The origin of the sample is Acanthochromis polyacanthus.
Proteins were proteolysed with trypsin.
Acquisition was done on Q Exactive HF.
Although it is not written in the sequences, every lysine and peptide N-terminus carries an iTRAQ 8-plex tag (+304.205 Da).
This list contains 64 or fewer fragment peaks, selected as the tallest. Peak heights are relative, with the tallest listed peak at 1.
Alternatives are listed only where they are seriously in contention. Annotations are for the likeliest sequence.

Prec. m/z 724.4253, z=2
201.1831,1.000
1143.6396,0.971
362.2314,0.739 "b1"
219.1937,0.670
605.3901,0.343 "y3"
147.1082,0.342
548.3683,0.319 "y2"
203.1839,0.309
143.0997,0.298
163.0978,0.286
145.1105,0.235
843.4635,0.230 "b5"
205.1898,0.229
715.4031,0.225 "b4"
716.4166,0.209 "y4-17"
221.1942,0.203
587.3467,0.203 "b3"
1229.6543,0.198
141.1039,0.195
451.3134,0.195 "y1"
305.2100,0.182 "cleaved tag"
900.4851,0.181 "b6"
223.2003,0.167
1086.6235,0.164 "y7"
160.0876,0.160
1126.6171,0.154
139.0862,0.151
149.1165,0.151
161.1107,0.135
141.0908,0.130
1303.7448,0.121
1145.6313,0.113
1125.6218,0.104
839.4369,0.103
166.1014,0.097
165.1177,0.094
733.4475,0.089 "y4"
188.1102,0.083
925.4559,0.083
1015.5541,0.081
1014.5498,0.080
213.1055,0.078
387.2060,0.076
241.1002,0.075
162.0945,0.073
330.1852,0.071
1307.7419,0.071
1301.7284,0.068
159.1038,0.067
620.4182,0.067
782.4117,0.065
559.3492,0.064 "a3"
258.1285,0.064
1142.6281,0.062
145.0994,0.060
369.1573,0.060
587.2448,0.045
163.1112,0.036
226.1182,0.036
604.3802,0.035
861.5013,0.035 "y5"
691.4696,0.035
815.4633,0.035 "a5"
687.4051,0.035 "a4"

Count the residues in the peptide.
It contains 8 residues.

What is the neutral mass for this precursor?
Evaluating 2 × (m/z − 1.00728) gives 1446.836 Da.

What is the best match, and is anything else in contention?
GPQQQGPK, 0.99

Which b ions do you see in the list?
b1, b3, b4, b5 and b6.